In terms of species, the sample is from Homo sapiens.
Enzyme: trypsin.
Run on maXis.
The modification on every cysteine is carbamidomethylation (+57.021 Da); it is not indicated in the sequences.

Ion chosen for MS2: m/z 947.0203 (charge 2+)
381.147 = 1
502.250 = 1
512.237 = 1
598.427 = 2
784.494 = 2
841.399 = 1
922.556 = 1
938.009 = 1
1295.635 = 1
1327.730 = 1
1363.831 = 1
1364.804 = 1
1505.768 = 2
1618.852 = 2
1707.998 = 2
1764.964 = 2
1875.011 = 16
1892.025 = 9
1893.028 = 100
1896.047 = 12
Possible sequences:
- EGETITEVIHGEPIIKK, probable
Theoretical neutral mass: 1892.0255 Da | Explained intensity: 9% | From protein: Periostin (POSTN, Q15063) | Order not shown by the fragments: E1-I5, T6-H10, G11-E12, P13-I14
Annotated peaks:
512.24  b5-H2O
598.43  y5
784.49  y7
841.40  b8-H2O
938.01  parent-H2O++
1295.64  b12
1363.83  y12
1505.77  b14
1618.85  b15